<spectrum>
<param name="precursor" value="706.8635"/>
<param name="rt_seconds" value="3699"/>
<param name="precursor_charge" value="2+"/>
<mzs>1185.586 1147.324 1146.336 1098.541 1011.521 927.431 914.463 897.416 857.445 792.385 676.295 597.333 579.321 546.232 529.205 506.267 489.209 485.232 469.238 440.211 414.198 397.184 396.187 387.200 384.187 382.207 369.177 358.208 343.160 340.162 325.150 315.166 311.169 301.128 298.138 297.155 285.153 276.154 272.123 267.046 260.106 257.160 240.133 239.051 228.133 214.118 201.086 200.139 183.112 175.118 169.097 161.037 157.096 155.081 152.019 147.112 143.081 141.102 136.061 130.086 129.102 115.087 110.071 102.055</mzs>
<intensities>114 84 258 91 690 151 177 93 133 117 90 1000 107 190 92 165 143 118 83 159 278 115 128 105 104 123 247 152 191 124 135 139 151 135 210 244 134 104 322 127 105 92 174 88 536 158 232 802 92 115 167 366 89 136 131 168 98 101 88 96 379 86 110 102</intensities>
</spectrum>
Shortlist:
- NLSSPGPYPPAANK (0.99)
Modifications: none; Theoretical neutral mass: 1411.7096 Da; Error: +2.0 ppm; Share of listed intensity explained: 46%; Backbone bonds with an ion: 7 of 13; Neutral mass: 1411.712 Da
Annotated peaks: 147.11 (y(1)), 597.33 (y(6)), 857.45 (y(8)), 914.46 (y(9)), 1011.52 (y(10)), 506.27 (y(10)++), 1185.59 (y(12)), 228.13 (b(2)), 315.17 (b(3)), 129.10 (y(1)-H2O), 130.09 (y(1)-NH3), 297.16 (b(3)-H2O), 298.14 (b(3)-NH3), 384.19 (b(4)-H2O), 200.14 (a(2)), 240.13 (int. PAA), 272.12 (int. SSP)

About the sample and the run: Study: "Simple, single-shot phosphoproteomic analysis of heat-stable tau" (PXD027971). Species listed for the study: Macaca mulatta and Rattus norvegicus. Digestion: trypsin. Instrument | Q Exactive.